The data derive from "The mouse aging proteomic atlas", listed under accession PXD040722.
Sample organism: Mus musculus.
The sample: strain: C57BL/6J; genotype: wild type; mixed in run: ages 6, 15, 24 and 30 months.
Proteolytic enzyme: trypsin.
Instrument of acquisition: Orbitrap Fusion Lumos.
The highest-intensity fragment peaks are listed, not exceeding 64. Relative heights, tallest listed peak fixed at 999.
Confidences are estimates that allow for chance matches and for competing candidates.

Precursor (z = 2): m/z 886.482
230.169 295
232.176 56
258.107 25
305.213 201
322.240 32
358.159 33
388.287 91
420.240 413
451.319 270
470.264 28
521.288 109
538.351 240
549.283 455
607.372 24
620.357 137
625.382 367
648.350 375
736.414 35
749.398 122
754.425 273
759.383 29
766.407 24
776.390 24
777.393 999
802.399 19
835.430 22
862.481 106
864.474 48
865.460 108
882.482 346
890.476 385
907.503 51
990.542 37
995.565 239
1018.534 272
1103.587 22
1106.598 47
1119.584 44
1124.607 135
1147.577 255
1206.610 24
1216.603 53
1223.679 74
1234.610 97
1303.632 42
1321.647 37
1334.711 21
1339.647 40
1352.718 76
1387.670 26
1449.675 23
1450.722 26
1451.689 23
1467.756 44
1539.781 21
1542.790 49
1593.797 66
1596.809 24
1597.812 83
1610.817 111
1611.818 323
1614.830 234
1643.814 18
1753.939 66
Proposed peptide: (tmtpro)-DEVEIQESSK(tmtpro)
Estimated probability: 99%
Modified residues: a TMTpro tag on the N-terminus and a TMTpro tag on K10; Chemical formula: C63[13C]14H128N14[15N]4O28; Calculated mass: 1770.9497 Da; Intensity explained: 78%; Bonds covered: 9 of 9; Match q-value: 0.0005; Organism: Mus musculus; Measured neutral mass: 1770.949 Da
Peak annotations:
ion	m/z
QE internal	258.107
intact tag	305.213
EVE internal	358.159
b1+	420.240
y1+	451.319
a2+	521.288
y2+	538.351
b2+	549.283
y3-H2O+	607.372
a3+	620.357
y3+	625.382
b3+	648.350
y4-H2O+	736.414
a4+	749.398
y4+	754.425
b4-H2O+	759.383
b4+	777.393
a5+	862.481
y5-H2O+	864.474
y5-NH3+	865.460
y5+	882.482
b5+	890.476
a6+	990.542
y6+	995.565
b6+	1018.534
y7-H2O+	1106.598
a7+	1119.584
y7+	1124.607
b7+	1147.577
a8+	1206.610
b8-H2O+	1216.603
y8+	1223.679
b8+	1234.610
b9-H2O+	1303.632
b9+	1321.647
y9-H2O+	1334.711
y9+	1352.718